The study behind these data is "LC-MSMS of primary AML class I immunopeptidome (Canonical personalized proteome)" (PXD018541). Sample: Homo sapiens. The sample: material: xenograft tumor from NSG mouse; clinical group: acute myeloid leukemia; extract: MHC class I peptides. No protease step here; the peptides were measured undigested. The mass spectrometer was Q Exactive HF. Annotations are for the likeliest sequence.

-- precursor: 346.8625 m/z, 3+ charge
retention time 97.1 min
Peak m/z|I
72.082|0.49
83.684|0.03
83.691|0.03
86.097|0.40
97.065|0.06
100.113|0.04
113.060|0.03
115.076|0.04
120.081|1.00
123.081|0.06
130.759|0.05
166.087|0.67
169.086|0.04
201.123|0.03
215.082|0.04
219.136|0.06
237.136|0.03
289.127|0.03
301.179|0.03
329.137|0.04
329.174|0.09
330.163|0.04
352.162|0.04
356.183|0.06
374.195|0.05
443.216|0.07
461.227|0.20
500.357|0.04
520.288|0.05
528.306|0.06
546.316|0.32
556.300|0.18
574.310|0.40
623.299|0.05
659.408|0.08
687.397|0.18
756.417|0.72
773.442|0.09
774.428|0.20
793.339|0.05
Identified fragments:
- 166.087: y1 +F
- 301.179: y8³⁺
- 237.136: b2 +HV
- 374.195: b3 +H
- 461.227: b4 +S
- 574.310: b5 +L
- 687.397: b6 +L
- 774.428: b7 +S
- 356.183: b3-H2O
- 443.216: b4-H2O
- 556.300: b5-H2O
- 756.417: b7-H2O
- 546.316: a5
- 201.123: internal SL
- 72.082: immonium V
- 86.097: immonium L/I
- 120.081: immonium F
Plausible peptides:
* HVHSLLSVF (high, 99%)
Mods: none
Elemental formula: C49H75N13O12
Calculated monoisotopic mass: 1037.5658 Da
Source protein: Inositol hexakisphosphate and diphosphoinositol-pentakisphosphate kinase 1 (PPIP5K1, Q6PFW1)
Protein positions: 844-852
Organism: Homo sapiens
Order taken from the database: none